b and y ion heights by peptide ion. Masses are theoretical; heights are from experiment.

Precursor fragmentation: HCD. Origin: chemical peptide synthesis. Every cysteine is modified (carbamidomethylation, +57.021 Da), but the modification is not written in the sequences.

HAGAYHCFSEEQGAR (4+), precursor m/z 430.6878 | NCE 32
431.236[100.0] <y_4>
303.178[69.9] <y_3>
399.161[43.4] <b_7 2+>
175.119[35.8] <y_1>
560.279[31.7] <y_5>
209.103[24.2] <b_2>
500.225[19.3] <b_5>
637.284[18.2] <b_6>
319.146[16.3] <b_6 2+>
516.211[13.2] <b_9 2+>
472.695[12.6] <b_8 2+>
337.162[11.0] <b_4>
246.156[10.2] <y_2>
580.733[9.6] <b_10 2+>
645.254[4.9] <b_11 2+>
266.125[4.7] <b_3>

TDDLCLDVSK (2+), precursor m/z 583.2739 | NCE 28
721.355[100.0] <y_6>
949.466[97.4] <y_8>
332.109[74.5] <b_3>
217.082[51.8] <b_2>
834.439[40.0] <y_7>
561.324[32.3] <y_5>
1064.493[24.0] <y_9>
448.240[23.1] <y_4>
234.145[21.8] <y_2>
333.213[16.8] <y_3>
445.193[9.7] <b_4>
147.113[6.9] <y_1>
605.224[4.9] <b_5>
417.723[3.5] <y_7 2+>
833.335[3.4] <b_7>
932.403[2.6] <b_8>
361.181[2.2] <y_6 2+>
718.308[1.8] <b_6>
475.237[1.5] <y_8 2+>
532.750[0.7] <y_9 2+>

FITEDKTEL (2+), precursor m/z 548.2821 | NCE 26
835.404[100.0] <y_7>
835.420[100.0] <b_7>
261.160[24.5] <b_2>
964.462[9.5] <b_8>
734.357[9.3] <y_6>
734.372[9.3] <b_6>
605.314[7.9] <y_5>
132.102[7.5] <y_1>
418.206[6.1] <y_7 2+>
418.213[6.1] <b_7 2+>
948.488[4.8] <y_8>
482.735[4.2] <b_8 2+>
362.207[3.5] <b_3>
490.287[1.7] <y_4>
474.748[1.2] <y_8 2+>
491.250[0.6] <b_4>

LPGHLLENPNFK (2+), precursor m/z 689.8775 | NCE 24
633.336[100.0] <y_11 2+>
861.446[31.3] <y_7>
584.809[27.0] <y_10 2+>
974.531[25.0] <y_8>
556.298[21.1] <y_9 2+>
518.309[20.6] <b_5>
405.224[18.8] <b_4>
874.478[18.2] <b_8>
1168.611[17.9] <y_10>
505.277[17.0] <y_4>
619.320[16.2] <y_5>
748.362[15.0] <y_6>
760.435[11.2] <b_7>
1085.574[10.7] <b_10>
543.291[10.3] <b_10 2+>
294.181[10.0] <y_2>
616.825[9.8] <b_11 2+>
147.113[9.2] <y_1>
631.393[8.9] <b_6>
1232.642[7.7] <b_11>
211.144[5.6] <b_2>
268.166[2.8] <b_3>
1111.589[2.2] <y_9>
486.269[1.9] <b_9 2+>
1265.664[1.4] <y_11>
437.743[1.3] <b_8 2+>
408.224[1.1] <y_3>

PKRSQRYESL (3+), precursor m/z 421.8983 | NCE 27
583.817[100.0] <y_9 2+>
566.797[78.4] <b_9 2+>
523.281[63.9] <b_8 2+>
132.102[26.4] <y_1>
519.770[21.3] <y_8 2+>
219.134[10.9] <y_2>
377.228[8.7] <b_6 2+>

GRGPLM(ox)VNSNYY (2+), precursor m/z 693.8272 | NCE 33
1042.510[100.0] <b_10>
628.324[91.7] <b_6>
345.145[58.5] <y_2>
727.392[56.9] <b_7>
841.435[51.4] <b_8>
481.288[42.1] <b_5>
603.290[41.7] <b_11 2+>
182.081[39.5] <y_1>
314.665[22.5] <b_6 2+>
928.467[20.5] <b_9>
464.737[18.5] <b_9 2+>
421.221[15.0] <b_8 2+>
521.759[12.9] <b_10 2+>
364.200[12.6] <b_7 2+>
1205.573[9.4] <b_11>
271.151[6.3] <b_3>
368.204[3.1] <b_4>

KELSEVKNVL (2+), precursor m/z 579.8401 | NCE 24
514.293[100.0] <b_9 2+>
686.372[23.1] <b_6>
814.467[20.9] <b_7>
1030.578[20.8] <y_9>
901.535[18.9] <y_8>
464.759[10.5] <b_8 2+>
587.304[10.0] <b_5>
788.451[9.7] <y_7>
371.229[8.3] <b_3>
473.308[7.8] <y_4>
572.377[7.0] <y_5>
231.170[6.6] <y_2>
928.510[4.5] <b_8>
345.213[3.6] <y_3>
701.419[3.3] <y_6>
258.145[3.1] <b_2>
458.261[2.6] <b_4>
132.102[1.4] <y_1>

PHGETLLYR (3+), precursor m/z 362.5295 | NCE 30
451.266[100.0] <y_3>
338.182[68.8] <y_2>
522.231[25.7] <b_5>
175.119[19.4] <y_1>
235.119[19.0] <b_2>
421.183[11.7] <b_4>
635.315[10.3] <b_6>
564.350[8.1] <y_4>
226.137[5.4] <y_3 2+>
292.140[3.3] <b_3>
261.619[3.0] <b_5 2+>
211.095[0.9] <b_4 2+>
282.679[0.7] <y_4 2+>
665.398[0.7] <y_5>
318.161[0.6] <b_6 2+>
169.595[0.5] <y_2 2+>
494.764[0.5] <y_8 2+>

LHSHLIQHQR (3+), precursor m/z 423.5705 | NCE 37
175.119[100.0] <y_1>
251.150[62.5] <b_2>
568.295[61.9] <y_4>
681.379[55.6] <y_5>
440.236[45.0] <y_3>
338.182[41.8] <b_3>
794.463[40.6] <y_6>
303.178[27.0] <y_2>
475.241[25.3] <b_4>
220.622[6.8] <y_3 2+>
238.124[6.5] <b_4 2+>
509.781[4.6] <y_8 2+>
466.265[3.6] <y_7 2+>

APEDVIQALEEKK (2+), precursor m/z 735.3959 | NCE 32
699.877[100.0] <y_12 2+>
958.557[87.1] <y_8>
845.473[50.2] <y_7>
717.414[42.7] <y_6>
1172.652[37.8] <y_10>
512.235[36.8] <b_5>
1301.695[35.4] <y_11>
413.167[33.5] <b_4>
1057.625[28.0] <y_9>
169.097[25.5] <b_2>
275.208[21.5] <y_2>
533.293[19.8] <y_4>
646.377[17.9] <y_5>
625.319[15.8] <b_6>
298.140[15.6] <b_3>
404.250[14.9] <y_3>
147.113[13.5] <y_1>
753.378[11.5] <b_7>
651.351[8.2] <y_11 2+>
824.415[7.9] <b_8>
586.830[4.9] <y_10 2+>
937.499[4.8] <b_9>
1066.542[4.4] <b_10>
1398.747[1.7] <y_12>
1195.584[1.6] <b_11>
529.316[0.9] <y_9 2+>